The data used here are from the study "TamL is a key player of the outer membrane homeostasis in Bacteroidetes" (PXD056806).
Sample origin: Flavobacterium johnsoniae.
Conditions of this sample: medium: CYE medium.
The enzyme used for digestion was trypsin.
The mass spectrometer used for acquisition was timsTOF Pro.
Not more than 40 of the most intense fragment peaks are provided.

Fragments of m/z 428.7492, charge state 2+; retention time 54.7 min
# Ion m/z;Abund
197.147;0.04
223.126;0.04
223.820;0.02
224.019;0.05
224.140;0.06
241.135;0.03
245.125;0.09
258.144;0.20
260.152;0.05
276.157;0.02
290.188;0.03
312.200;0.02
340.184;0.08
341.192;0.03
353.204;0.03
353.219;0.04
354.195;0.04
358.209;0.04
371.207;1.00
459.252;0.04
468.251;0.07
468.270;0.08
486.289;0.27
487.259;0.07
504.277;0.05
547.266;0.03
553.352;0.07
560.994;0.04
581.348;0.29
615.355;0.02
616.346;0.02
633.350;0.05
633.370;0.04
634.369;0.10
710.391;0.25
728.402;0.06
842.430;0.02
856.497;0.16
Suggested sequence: KNQPEIK - 70% or KNQPIEK - 20%
Two adjacent residues could be the other way round.
Precursor neutral mass: 855.484 Da
Fragment ions (first sequence): 371.207 -> b_3; 468.251 -> int. QPEI; 710.391 -> b_6; 728.402 -> y_6; 856.497 -> precursor